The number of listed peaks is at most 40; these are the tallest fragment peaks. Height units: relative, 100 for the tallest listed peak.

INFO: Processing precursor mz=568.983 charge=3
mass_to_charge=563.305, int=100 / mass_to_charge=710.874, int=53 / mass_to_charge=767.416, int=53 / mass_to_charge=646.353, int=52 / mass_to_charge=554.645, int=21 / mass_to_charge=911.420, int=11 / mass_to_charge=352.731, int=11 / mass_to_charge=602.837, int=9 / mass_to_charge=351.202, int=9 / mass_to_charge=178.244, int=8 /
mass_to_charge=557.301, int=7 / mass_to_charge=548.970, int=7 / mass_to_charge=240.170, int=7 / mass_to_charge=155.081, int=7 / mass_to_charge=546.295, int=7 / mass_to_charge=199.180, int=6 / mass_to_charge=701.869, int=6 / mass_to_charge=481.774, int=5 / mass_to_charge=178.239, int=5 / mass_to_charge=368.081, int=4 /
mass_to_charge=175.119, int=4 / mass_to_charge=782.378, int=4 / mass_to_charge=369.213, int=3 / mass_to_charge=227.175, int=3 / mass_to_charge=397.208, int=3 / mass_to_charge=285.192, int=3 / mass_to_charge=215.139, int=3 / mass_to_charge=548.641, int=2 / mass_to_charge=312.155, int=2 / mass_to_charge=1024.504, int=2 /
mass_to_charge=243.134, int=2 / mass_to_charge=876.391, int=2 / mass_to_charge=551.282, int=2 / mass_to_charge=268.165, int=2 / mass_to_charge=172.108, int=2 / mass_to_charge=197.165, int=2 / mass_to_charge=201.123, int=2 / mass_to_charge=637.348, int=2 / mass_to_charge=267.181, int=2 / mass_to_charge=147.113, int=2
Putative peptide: (carb)-KIESLEEEIRFLR
Confidence in the match: very likely, 85%
Alternative assignments: n/a
PTMs: carbamylation on the N-terminus; Elemental formula: C75H125N21O24; Monoisotopic mass: 1703.9206 Da; Cleavages seen: 8 of 12; Source protein: Glial fibrillary acidic protein (GFAP, P14136); Protein positions: 189-201; Organism: Homo sapiens; Neutral mass: 1703.927 Da; Stretches of unproven order: I9-L12
Annotation:
mass_to_charge=563.305, int=100, annotation=precursor-NH3 3+ / mass_to_charge=710.874, int=53, annotation=y11 2+ / mass_to_charge=767.416, int=53, annotation=y12 2+ / mass_to_charge=646.353, int=52, annotation=y10 2+ / mass_to_charge=554.645, int=21, annotation=n/a / mass_to_charge=911.420, int=11, annotation=n/a / mass_to_charge=352.731, int=11, annotation=y5 2+ / mass_to_charge=602.837, int=9, annotation=y9 2+ / mass_to_charge=351.202, int=9, annotation=n/a / mass_to_charge=178.244, int=8, annotation=n/a /
mass_to_charge=557.301, int=7, annotation=n/a / mass_to_charge=548.970, int=7, annotation=n/a / mass_to_charge=240.170, int=7, annotation=n/a / mass_to_charge=155.081, int=7, annotation=n/a / mass_to_charge=546.295, int=7, annotation=y8 2+ / mass_to_charge=199.180, int=6, annotation=n/a / mass_to_charge=701.869, int=6, annotation=y11-H2O 2+ / mass_to_charge=481.774, int=5, annotation=y7 2+ / mass_to_charge=178.239, int=5, annotation=n/a / mass_to_charge=368.081, int=4, annotation=n/a /
mass_to_charge=175.119, int=4, annotation=y1 / mass_to_charge=782.378, int=4, annotation=n/a / mass_to_charge=369.213, int=3, annotation=n/a / mass_to_charge=227.175, int=3, annotation=n/a / mass_to_charge=397.208, int=3, annotation=b3-NH3 / mass_to_charge=285.192, int=3, annotation=b2 / mass_to_charge=215.139, int=3, annotation=int IE-CO / mass_to_charge=548.641, int=2, annotation=n/a / mass_to_charge=312.155, int=2, annotation=n/a / mass_to_charge=1024.504, int=2, annotation=n/a /
mass_to_charge=243.134, int=2, annotation=int IE / mass_to_charge=876.391, int=2, annotation=n/a / mass_to_charge=551.282, int=2, annotation=n/a / mass_to_charge=268.165, int=2, annotation=b2-NH3 / mass_to_charge=172.108, int=2, annotation=b1 / mass_to_charge=197.165, int=2, annotation=n/a / mass_to_charge=201.123, int=2, annotation=int SL / mass_to_charge=637.348, int=2, annotation=y10-H2O 2+ / mass_to_charge=267.181, int=2, annotation=b2-H2O / mass_to_charge=147.113, int=2, annotation=n/a

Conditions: Source organism: Homo sapiens. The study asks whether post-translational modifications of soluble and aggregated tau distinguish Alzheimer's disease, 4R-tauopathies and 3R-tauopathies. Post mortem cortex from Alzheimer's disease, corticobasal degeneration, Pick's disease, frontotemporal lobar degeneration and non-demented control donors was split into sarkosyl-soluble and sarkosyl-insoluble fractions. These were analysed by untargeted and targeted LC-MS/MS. The sample: material: post mortem brain cortex. Enzymatic digestion was performed using trypsin. For these measurements the instrument was Orbitrap Fusion Lumos and fragmentation was done by HCD.